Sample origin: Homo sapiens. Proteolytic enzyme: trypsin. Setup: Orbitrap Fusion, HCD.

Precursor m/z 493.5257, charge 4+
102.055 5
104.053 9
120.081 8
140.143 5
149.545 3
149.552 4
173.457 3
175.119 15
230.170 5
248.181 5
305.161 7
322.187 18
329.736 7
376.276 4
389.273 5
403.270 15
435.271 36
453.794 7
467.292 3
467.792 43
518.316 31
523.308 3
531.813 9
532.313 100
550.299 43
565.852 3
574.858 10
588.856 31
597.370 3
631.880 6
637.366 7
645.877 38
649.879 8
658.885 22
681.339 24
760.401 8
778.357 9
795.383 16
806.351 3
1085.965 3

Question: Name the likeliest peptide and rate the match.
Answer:
1. [TMT6plex]-AK[TMT6plex]FEELNMDLFR | 99%

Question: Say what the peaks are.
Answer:
175.119,y1
322.187,y2
435.271,y3
550.299,y4
681.339,y5
795.383,y6
329.736,b2++
403.270,b3++
467.792,b4++
532.313,b5++
588.856,b6++
645.877,b7++
305.161,y2-NH3
778.357,y6-NH3
523.308,b5-H2O++
637.366,b7-NH3++
760.401,b9-NH3++
102.055,imm. E
104.053,imm. M
120.081,imm. F
230.170,intact tag

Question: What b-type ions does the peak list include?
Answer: b2, b3, b4, b5, b6 and b7.